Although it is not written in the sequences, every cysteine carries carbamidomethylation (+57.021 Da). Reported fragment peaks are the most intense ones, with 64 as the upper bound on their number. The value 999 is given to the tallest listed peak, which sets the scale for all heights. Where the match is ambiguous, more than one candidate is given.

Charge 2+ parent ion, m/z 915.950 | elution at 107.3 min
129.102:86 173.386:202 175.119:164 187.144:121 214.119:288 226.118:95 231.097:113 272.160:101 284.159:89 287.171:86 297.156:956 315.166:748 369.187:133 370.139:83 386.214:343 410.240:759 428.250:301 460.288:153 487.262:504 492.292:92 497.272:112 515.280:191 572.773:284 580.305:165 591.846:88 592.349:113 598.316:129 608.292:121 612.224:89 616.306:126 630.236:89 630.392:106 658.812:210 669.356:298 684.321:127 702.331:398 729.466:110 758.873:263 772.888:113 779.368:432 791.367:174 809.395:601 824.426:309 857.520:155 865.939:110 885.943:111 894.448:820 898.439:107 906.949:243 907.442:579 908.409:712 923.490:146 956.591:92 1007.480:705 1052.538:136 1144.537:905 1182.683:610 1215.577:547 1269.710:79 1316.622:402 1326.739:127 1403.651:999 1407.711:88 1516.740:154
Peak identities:
175.119	y1 +R
386.214	y3 +PN
487.262	y4 +T
616.306	y5 +E
779.368	y6 +Y
908.409	y7 +E
1007.480	y8 +V
1144.537	y9 +H
572.773	y9++
1316.622	y11 +TA
658.812	y11++
1403.651	y12 +S
702.331	y12++
1516.740	y13 +I
758.873	y13++
809.395	y14++ +T
865.939	y15++ +I
214.119	b2 +[Carbamyl]-GI
315.166	b3 +T
428.250	b4 +I
515.280	b5 +S
824.426	b8 +TAH
923.490	b9 +V
1052.538	b10 +E
369.187	y3-NH3
297.156	b3-H2O
410.240	b4-H2O
497.272	b5-H2O
598.316	b6-H2O
669.356	b7-H2O
287.171	a3
906.949	precursor-H2O++
907.442	precursor-NH3++
231.097	int(ET)
Interpretation: [Carbamyl]-GITISTAHVEYETPNR, probability 0.85; else something unlisted, probability 0.15
Formula: C78H123N23O28 | Cleavages seen: 13 of 15 | Order not shown by the fragments: T6-A7, P14-N15

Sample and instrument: Recorded for this sample: organism: human gut microbiota; material: fecal microbes (stool). The proteins had been digested by trypsin. Note that the data were acquired on Orbitrap Fusion with HCD fragmentation.